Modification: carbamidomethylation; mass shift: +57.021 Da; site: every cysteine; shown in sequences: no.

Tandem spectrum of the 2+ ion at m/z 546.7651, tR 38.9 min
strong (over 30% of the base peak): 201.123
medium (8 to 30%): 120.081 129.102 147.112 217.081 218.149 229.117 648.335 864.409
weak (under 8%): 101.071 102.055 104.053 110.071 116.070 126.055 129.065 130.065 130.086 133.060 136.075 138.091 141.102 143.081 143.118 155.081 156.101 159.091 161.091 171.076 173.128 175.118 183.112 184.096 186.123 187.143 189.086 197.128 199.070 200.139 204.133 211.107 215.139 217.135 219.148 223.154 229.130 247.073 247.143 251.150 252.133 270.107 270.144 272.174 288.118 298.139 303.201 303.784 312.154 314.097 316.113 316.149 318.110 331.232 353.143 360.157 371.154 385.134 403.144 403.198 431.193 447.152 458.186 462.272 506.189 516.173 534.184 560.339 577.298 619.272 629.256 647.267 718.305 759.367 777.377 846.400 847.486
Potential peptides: {"DLSEADMIAK": 0.99}
Mods: none
Molecular formula: C45H77N11O18S
Calculated mass: 1091.5169 Da
Intensity explained: 68%
Cleavages seen: 8 of 9
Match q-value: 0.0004
Annotation: 102.055 is imm. E, 104.053 is imm. M, 129.102 is y1-H2O, 130.086 is y1-NH3, 147.112 is y1, 189.086 is internal SE-CO, 199.070 is internal SE-H2O, 200.139 is y2-H2O, 201.123 is a2, 211.107 is b2-H2O, 217.081 is internal SE, 218.149 is y2, 229.117 is b2, 247.073 is internal DM, 270.107 is internal SEA-H2O, 288.118 is internal SEA, 298.139 is b3-H2O, 316.113 is internal EAD, 316.149 is b3, 318.110 is internal ADM, 331.232 is y3, 360.157 is internal DMI, 403.144 is internal SEAD, 431.193 is internal ADMI, 447.152 is internal EADM, 462.272 is y4, 577.298 is y5, 648.335 is y6, 759.367 is y7-H2O, 777.377 is y7, 846.400 is y8-H2O, 864.409 is y8

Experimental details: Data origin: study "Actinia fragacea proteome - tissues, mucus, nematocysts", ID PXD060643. Material from Actinia fragacea was analysed. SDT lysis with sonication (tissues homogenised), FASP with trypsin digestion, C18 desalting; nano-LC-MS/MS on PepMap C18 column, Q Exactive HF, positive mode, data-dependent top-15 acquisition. Conditions of this sample: extract: SDT buffer protein extract, trypsin digest. enzyme=trypsin. Acquisition details: instrument Q Exactive HF, fragmentation HCD.